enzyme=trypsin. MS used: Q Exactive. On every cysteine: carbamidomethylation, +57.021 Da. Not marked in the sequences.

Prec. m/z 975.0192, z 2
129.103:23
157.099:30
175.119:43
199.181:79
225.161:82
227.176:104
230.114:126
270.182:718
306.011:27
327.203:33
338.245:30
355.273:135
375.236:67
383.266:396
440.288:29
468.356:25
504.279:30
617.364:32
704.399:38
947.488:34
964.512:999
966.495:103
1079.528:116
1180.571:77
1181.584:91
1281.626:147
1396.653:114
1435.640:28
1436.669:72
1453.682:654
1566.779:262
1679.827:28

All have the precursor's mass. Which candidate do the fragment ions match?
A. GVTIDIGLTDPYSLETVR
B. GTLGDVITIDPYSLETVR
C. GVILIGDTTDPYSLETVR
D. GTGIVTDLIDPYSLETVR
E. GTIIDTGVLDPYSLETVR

Choice C, GVILIGDTTDPYSLETVR.

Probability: 99%
What each peak is:
129.103 a2
157.099 b2
175.119 y1
199.181 int IL-CO
227.176 int IL
270.182 b3
355.273 a4
375.236 y3
383.266 b4
504.279 y4
617.364 y5
704.399 y6
947.488 y8-NH3
964.512 y8
966.495 precursor-NH3^2
1079.528 y9
1180.571 y10
1181.584 y10 13C
1281.626 y11
1396.653 y12
1436.669 y13-NH3
1453.682 y13
1566.779 y14
1679.827 y15